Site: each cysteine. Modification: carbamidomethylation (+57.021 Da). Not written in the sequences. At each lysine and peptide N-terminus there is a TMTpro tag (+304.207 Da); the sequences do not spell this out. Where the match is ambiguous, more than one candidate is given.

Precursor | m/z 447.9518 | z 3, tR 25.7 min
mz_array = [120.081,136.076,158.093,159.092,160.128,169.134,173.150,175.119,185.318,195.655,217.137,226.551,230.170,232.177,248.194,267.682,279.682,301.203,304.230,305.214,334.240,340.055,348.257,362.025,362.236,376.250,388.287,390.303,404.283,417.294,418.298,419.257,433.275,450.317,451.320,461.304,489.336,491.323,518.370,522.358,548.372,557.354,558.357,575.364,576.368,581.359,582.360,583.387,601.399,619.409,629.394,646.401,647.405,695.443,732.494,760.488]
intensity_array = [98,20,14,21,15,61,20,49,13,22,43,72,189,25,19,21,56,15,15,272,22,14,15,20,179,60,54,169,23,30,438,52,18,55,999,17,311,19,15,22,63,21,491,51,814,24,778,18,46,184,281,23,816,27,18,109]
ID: IASAIMK (prob. 0.99)
Formula: C48[13C]14H110N10[15N]4O15S; Monoisotopic mass: 1340.8347 Da; Mass error: -0.8 ppm; Matched intensity: 78%; Protein match: Fumarate hydratase, mitochondrial (Fh, P97807); Position in protein: 113-119; Order not shown by the fragments: none
Peak assignments:
cleaved tag 305.214
a1 390.303
b1 418.298
y1 451.320
b2 489.336
a3 548.372
b3-H2O 558.357
b3 576.368
y2 582.360
a4 619.409
b4-H2O 629.394
b4 647.405
y3 695.443
a5 732.494
b5 760.488

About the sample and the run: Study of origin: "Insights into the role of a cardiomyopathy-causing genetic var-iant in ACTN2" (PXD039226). The analysed material came from Mus musculus. Conditions of this sample: strain: C57BL/6J; material: embryonic heart ventricle; time: embryonic day 15.5; multiplexed genotypes: wild type and homozygous Actn2 p.Met228Thr (6 each). Protein digestion was performed with trypsin. Acquisition instrument: Q Exactive HF.